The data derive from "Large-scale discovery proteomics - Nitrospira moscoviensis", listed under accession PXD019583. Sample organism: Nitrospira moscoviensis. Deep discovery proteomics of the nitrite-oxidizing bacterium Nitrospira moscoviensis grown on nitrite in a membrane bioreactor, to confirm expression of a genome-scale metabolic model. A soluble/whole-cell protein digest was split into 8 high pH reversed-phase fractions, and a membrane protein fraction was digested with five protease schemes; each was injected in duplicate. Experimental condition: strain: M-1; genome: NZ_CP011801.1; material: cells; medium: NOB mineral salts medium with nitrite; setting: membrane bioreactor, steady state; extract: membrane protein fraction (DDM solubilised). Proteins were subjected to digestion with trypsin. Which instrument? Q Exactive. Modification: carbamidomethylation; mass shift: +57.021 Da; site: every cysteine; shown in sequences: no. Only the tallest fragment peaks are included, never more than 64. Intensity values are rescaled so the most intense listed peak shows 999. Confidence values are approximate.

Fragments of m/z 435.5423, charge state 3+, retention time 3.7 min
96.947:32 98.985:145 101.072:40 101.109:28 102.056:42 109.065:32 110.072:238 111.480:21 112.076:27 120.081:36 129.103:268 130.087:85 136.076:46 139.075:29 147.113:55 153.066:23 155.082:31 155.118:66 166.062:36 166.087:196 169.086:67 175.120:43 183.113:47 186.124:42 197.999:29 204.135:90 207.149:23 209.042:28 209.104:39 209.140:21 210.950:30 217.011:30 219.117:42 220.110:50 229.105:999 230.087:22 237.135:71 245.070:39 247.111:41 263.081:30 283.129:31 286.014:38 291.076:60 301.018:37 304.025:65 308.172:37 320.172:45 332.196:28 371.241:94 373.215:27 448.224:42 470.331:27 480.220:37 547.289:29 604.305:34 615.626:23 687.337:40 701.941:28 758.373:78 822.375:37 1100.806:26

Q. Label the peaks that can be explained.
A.
- y(1) +K, 147.113
- y(2) +G, 204.135
- y(3) +Q, 332.196
- y(5) +TN, 547.289
- y(6) +G, 604.305
- y(8) +AM[+15.9949], 822.375
- y(9)(2+) +H, 480.220
- b(2) +VM[+15.9949], 247.111
- y(1)-18, 129.103
- y(1)-17, 130.087
- y(2)-18, 186.124
- y(7)-64, 687.337
- y(9)-64(2+), 448.224
- b(2)-64, 183.113
- b(2)-18, 229.105
- a(2), 219.117
- internal HA, 209.104
- internal VH-28, 209.140
- internal VH, 237.135
- internal VHA, 308.172
- Q immonium, 101.072
- K immonium, 101.109
- H immonium, 110.072

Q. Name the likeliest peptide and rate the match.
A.
* VM[+15.9949]VHAM[+15.9949]GTNQGK	99%